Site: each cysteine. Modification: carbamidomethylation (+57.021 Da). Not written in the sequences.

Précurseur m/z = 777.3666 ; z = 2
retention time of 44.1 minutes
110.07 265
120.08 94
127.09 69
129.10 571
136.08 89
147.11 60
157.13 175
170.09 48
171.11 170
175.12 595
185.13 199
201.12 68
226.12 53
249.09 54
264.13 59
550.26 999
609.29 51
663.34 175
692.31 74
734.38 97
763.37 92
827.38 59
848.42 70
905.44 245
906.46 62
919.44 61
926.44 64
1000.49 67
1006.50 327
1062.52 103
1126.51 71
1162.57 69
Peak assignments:
550.26 → y4
175.12 → y1
1006.50 → y9
905.44 → y8
185.13 → b2
663.34 → y5
157.13 → a2
734.38 → y6
136.08 → imm(Y)
848.42 → y7
201.12 → int LS
249.09 → int M(ox)T
Ranked matches:
* ALSEM(ox)TGNALPYDR (very strong, 99%)
Formula: C65H104N18O24S
Precursor error: -0.3 ppm
Explained intensity: 59%
Bond coverage: 8 of 13
From protein: NADH-ubiquinone oxidoreductase 75 kDa subunit, mitochondrial (DPMN_161257, A0A9D4IPI0)
Residues: 629-642

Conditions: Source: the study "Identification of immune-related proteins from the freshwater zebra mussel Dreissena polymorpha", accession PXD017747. Species of origin: Dreissena polymorpha. The protease here was trypsin. Instrument of acquisition: Q Exactive HF.